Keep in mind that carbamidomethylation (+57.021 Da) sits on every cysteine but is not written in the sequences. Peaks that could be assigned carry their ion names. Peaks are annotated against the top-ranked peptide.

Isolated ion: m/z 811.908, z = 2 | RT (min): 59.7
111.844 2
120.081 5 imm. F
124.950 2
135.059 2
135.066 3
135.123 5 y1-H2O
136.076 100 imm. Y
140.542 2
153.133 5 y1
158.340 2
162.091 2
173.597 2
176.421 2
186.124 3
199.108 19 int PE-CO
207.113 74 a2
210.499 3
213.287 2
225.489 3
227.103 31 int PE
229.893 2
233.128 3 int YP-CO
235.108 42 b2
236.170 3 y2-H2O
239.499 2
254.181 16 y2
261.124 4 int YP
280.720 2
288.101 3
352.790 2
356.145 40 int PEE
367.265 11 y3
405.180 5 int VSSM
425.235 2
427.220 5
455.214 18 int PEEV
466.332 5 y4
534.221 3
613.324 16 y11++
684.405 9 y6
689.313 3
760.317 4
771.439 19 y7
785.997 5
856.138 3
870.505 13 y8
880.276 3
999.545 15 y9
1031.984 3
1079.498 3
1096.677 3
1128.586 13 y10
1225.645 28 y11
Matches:
* SFYPEEVSSMVLTK(+6)	99%
Modifications: a heavy SILAC label on K14
Backbone bonds with an ion: 11 of 13
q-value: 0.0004
Protein's organism: Mus musculus
Observed mass: 1621.801 Da
Stretches of unproven order: S1-F2, S9-M10

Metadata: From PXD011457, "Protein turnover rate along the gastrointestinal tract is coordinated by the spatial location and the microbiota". In terms of species, the sample is from Mus musculus. Sample details: treatment: germ-free. The proteins had been digested by trypsin. Fragmentation technique: HCD.